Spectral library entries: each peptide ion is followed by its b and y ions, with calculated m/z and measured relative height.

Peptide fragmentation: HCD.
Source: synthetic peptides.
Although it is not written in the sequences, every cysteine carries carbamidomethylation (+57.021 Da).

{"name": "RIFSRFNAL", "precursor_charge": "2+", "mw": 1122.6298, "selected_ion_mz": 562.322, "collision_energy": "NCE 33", "mz_array": [132.102, 203.139, 270.192, 330.701, 404.235, 417.261, 461.256, 496.775, 504.293, 620.352, 707.383, 854.452, 967.536], "intensity_array": [380, 341, 139, 448, 153, 177, 189, 374, 179, 141, 150, 891, 999], "label": ["y(1)", "y(2)", "b(2)", "b(5)++", "b(6)++", "b(3)", "b(7)++", "b(8)++", "b(4)", "y(5)", "y(6)", "y(7)", "y(8)"]}

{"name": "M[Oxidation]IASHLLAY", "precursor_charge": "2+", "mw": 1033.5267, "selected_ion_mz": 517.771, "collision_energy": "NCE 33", "mz_array": [182.081, 253.118, 261.127, 278.631, 332.164, 335.173, 391.715, 419.196, 427.234, 556.255, 616.345, 669.339, 703.377, 774.414, 782.423, 853.460], "intensity_array": [999, 458, 142, 135, 79, 301, 106, 37, 57, 481, 33, 538, 45, 161, 300, 187], "label": ["y(1)", "y(2)", "b(2)", "b(5)++", "b(3)", "b(6)++", "b(7)++", "b(4)", "b(8)++", "b(5)", "y(5)", "b(6)", "y(6)", "y(7)", "b(7)", "b(8)"]}

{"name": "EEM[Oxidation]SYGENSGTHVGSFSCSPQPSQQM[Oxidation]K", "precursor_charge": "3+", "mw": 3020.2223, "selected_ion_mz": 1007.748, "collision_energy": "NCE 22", "mz_array": [367.679, 406.128, 422.207, 480.234, 523.750, 647.282, 734.350, 792.843, 959.461, 989.941, 1031.891, 1033.457, 1046.494, 1090.478, 1144.447, 1155.000, 1183.510, 1265.042, 1293.556, 1308.558], "intensity_array": [46, 32, 34, 194, 58, 44, 599, 42, 259, 50, 102, 141, 122, 105, 217, 115, 999, 220, 47, 366], "label": ["y(6)++", "b(3)", "y(3)", "y(8)++", "y(9)++", "y(11)++", "y(6)", "y(14)++", "y(8)", "y(18)++", "b(19)++", "y(19)++", "y(9)", "y(20)++", "b(21)++", "y(21)++", "y(22)++", "y(23)++", "y(11)", "y(24)++"]}

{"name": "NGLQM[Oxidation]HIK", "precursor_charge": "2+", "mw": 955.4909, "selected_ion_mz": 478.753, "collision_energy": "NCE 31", "mz_array": [147.113, 172.072, 260.197, 285.156, 393.221, 397.256, 421.731, 544.291, 672.350, 842.455], "intensity_array": [999, 296, 179, 265, 121, 133, 193, 213, 231, 90], "label": ["y(1)", "b(2)", "y(2)", "b(3)", "y(6)++", "y(3)", "y(7)++", "y(4)", "y(5)", "y(7)"]}

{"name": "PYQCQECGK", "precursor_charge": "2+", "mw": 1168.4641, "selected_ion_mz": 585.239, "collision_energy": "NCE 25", "mz_array": [147.113, 204.134, 261.123, 364.165, 389.182, 781.297, 909.355, 1072.419], "intensity_array": [840, 482, 999, 576, 700, 627, 859, 701], "label": ["y(1)", "y(2)", "b(2)", "y(3)", "b(3)", "y(6)", "y(7)", "y(8)"]}

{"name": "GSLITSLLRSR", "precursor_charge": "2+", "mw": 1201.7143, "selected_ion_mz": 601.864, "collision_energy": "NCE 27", "mz_array": [175.119, 258.145, 262.151, 366.230, 371.229, 416.754, 472.277, 473.296, 529.838, 531.336, 573.354, 731.452, 832.500, 941.578, 945.584, 1028.610], "intensity_array": [510, 602, 303, 78, 284, 268, 256, 442, 248, 250, 261, 368, 999, 135, 86, 390], "label": ["y(1)", "b(3)", "y(2)", "y(6)++", "b(4)", "y(7)++", "b(5)", "y(8)++", "y(9)++", "y(4)", "y(10)++", "y(6)", "y(7)", "b(9)", "y(8)", "b(10)"]}

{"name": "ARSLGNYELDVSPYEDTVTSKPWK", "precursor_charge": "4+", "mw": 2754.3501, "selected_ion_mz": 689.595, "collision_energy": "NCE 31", "mz_array": [147.113, 158.092, 315.178, 333.192, 381.698, 428.262, 430.245, 446.220, 484.245, 485.283, 502.762, 513.256, 531.285, 546.279, 558.340, 560.275, 595.806, 599.326, 645.372, 653.325, 677.338, 725.864, 746.420, 762.389, 769.380, 783.383, 814.401, 818.914, 845.488, 876.428, 891.432, 895.445, 932.970, 946.536, 997.491, 1004.516, 1061.563, 1119.543, 1190.605, 1218.611, 1305.643, 1353.668, 1450.721, 1537.753], "intensity_array": [142, 19, 24, 57, 104, 89, 462, 96, 72, 119, 27, 23, 22, 17, 62, 88, 65, 829, 120, 47, 154, 999, 313, 575, 727, 20, 17, 161, 101, 234, 765, 29, 157, 141, 33, 68, 161, 319, 167, 22, 21, 78, 187, 57], "label": ["y(1)", "b(3)++", "b(3)", "y(2)", "b(7)++", "b(4)", "y(3)", "b(8)++", "y(12)+++", "b(5)", "b(9)++", "y(13)+++", "y(9)++", "y(14)+++", "y(4)", "b(10)++", "y(10)++", "b(6)", "y(5)", "b(12)++", "y(11)++", "y(12)++", "y(6)", "b(7)", "y(13)++", "b(14)++", "y(21)+++", "y(14)++", "y(7)", "y(15)++", "b(8)", "y(23)+++", "y(16)++", "y(8)", "y(17)++", "b(9)", "y(9)", "b(10)", "y(10)", "b(11)", "b(12)", "y(11)", "y(12)", "y(13)"]}

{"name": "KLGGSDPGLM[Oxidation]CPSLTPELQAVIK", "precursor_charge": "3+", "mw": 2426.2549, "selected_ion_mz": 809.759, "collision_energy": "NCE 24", "mz_array": [147.113, 242.186, 260.197, 359.265, 413.227, 430.302, 449.274, 486.745, 499.798, 558.288, 566.760, 615.286, 648.382, 658.802, 671.445, 712.362, 715.344, 728.397, 765.868, 800.488, 801.915, 825.446, 897.540, 935.494, 972.482, 998.588, 1035.006, 1084.540, 1111.672, 1132.513, 1198.704, 1295.757, 1316.597, 1429.681, 1455.788, 1530.729], "intensity_array": [47, 19, 55, 19, 50, 41, 365, 163, 122, 217, 172, 37, 237, 123, 29, 51, 125, 185, 408, 23, 63, 220, 999, 93, 217, 414, 21, 20, 109, 215, 71, 292, 22, 46, 61, 73], "label": ["y(1)", "b(2)", "y(2)", "y(3)", "b(9)++", "y(4)", "y(8)++", "b(10)++", "y(9)++", "b(6)", "b(11)++", "b(12)++", "y(12)++", "b(13)++", "y(6)", "b(8)", "b(14)++", "y(13)++", "b(15)++", "y(7)", "y(14)++", "b(9)", "y(8)", "y(17)++", "b(10)", "y(9)", "b(20)++", "b(21)++", "y(10)", "b(11)", "y(11)", "y(12)", "b(13)", "b(14)", "y(13)", "b(15)"]}

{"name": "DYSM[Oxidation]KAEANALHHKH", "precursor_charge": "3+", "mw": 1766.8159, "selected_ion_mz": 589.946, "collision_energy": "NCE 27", "mz_array": [156.077, 279.098, 279.648, 284.172, 336.190, 366.130, 371.709, 421.231, 428.730, 464.249, 513.714, 528.770, 549.232, 558.290, 564.289, 628.336, 671.374, 674.304, 701.854, 712.297, 742.411, 742.833, 745.370, 806.880, 841.340, 856.454, 912.377, 1097.457], "intensity_array": [999, 128, 99, 61, 38, 44, 34, 118, 48, 72, 84, 25, 111, 211, 156, 131, 74, 64, 80, 19, 41, 99, 392, 816, 51, 25, 32, 50], "label": ["y(1)", "b(2)", "y(4)++", "y(2)", "y(5)++", "b(3)", "y(6)++", "y(3)", "y(7)++", "y(8)++", "b(9)++", "y(9)++", "b(10)++", "y(4)", "y(10)++", "y(11)++", "y(5)", "b(12)++", "y(12)++", "b(6)", "y(6)", "b(13)++", "y(13)++", "b(14)++", "b(7)", "y(7)", "b(8)", "b(10)"]}